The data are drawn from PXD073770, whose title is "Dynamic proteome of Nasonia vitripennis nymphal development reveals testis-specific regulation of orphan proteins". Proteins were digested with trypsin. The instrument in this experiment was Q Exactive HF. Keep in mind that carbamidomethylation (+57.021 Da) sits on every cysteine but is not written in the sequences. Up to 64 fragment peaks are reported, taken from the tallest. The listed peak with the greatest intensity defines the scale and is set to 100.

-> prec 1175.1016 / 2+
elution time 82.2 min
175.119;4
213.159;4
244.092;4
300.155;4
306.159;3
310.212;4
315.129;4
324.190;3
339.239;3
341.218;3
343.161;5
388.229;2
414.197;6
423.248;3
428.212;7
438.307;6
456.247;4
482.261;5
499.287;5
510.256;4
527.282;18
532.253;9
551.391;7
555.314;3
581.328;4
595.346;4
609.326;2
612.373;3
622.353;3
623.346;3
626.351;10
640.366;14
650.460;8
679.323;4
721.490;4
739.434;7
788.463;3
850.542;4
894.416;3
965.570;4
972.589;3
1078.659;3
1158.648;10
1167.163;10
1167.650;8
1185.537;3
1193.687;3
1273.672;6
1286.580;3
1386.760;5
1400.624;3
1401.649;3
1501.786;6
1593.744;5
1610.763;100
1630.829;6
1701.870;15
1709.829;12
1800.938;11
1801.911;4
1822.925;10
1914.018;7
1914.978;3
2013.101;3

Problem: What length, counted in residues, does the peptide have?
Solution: 20 residues long.

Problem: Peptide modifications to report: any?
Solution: None to report.

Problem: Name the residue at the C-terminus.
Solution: Arginine, written R.

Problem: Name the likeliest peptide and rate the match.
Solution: LADQVLVPLNTYQSQFPEMR - high, 99%

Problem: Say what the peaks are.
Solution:
175.119  y1
306.159  y2
532.253  y4
679.323  y5
894.416  y7
1185.537  y9
1286.580  y10
1400.624  y11
1610.763  y13
1709.829  y14
1822.925  y15
300.155  b3
428.212  b4
527.282  b5
640.366  b6
739.434  b7
1914.978  b17
1593.744  y13-NH3
510.256  b5-NH3
622.353  b6-H2O
499.287  a5
612.373  a6
213.159  int. VL
244.092  int. DQ
310.212  int. LVP
315.129  int. ADQ
341.218  int. QVL
343.161  int. DQV
414.197  int. ADQV
456.247  int. DQVL